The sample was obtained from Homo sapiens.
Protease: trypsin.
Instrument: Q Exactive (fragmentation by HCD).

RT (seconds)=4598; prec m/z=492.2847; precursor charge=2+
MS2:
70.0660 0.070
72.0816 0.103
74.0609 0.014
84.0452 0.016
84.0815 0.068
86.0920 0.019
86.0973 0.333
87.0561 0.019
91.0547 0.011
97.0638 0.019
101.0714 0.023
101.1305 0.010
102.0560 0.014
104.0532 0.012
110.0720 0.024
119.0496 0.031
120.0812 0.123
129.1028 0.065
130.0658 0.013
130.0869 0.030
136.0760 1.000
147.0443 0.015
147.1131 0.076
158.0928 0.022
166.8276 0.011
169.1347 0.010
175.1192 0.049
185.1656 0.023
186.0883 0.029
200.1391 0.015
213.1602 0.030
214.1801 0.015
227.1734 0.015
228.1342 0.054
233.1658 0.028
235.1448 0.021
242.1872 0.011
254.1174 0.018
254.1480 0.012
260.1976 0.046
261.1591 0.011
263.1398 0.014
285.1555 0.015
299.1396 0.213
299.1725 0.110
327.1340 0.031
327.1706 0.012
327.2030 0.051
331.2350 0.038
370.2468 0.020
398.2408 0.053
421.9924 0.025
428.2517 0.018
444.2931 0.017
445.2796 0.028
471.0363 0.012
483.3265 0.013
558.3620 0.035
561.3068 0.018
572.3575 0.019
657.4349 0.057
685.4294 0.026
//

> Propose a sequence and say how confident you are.
- YYVLNALK, very high, 99%

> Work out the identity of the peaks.
immonium Y at 136.08 | immonium L/I at 86.10 | a2 at 299.14 | int LNA at 299.17 | immonium V at 72.08 | y1 at 147.11 | immonium K-NH3 at 84.08 | y1-H2O at 129.10 | y6 at 657.43 | int LN at 228.13 | int VLNA at 398.24 | int VLN at 327.20 | y2 at 260.20 | y3 at 331.24 | y5 at 558.36 | b2 at 327.13 | y1-NH3 at 130.09 | int VL at 213.16 | int NA at 186.09 | y4 at 445.28 | int VL-CO at 185.17 | int NA-CO at 158.09 | int YV-CO at 235.14 | immonium N at 87.06 | y4-NH3 at 428.25 | int LN-CO at 200.14 | int YV at 263.14 | y2-H2O at 242.19

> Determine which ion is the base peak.
The identity of the m/z 136.0760 peak is immonium Y: the immonium ion of tyrosine.

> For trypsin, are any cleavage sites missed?
Zero missed sites.

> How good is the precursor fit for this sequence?
The calculated m/z comes out at 492.2817, for an error of +6.2 ppm.